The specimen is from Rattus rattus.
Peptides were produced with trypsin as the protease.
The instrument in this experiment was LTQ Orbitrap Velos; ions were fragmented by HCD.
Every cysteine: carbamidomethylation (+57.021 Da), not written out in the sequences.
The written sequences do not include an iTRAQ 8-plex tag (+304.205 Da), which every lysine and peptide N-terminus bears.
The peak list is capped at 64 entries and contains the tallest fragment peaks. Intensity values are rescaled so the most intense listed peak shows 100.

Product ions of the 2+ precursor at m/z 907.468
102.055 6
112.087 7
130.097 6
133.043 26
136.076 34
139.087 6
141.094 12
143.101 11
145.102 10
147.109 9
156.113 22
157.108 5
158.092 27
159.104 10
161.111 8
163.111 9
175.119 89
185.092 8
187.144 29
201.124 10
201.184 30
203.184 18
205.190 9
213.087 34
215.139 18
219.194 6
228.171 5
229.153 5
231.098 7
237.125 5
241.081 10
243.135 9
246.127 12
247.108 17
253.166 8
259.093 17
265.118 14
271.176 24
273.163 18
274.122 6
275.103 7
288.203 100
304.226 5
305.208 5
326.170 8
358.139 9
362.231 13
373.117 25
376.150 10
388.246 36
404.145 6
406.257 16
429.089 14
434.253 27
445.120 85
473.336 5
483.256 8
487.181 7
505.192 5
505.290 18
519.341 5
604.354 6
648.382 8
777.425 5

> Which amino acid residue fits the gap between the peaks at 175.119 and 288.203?
Observed 113.084, residue mass 113.084, matched to leucine or isoleucine (L/I).

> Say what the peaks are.
175.119	y1
288.203	y2
406.257	b1
519.341	b2
648.382	b3
777.425	b4
157.108	y1-H2O
158.092	y1-NH3
271.176	y2-NH3
483.256	y4-NH3
326.170	internal-PDL
373.117	internal-CPD
102.055	imm. E
112.087	imm. R-NH3
133.043	imm. C(cam)
136.076	imm. Y
305.208	cleaved tag

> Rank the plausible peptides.
1. TIEEYTICPDLR - almost certain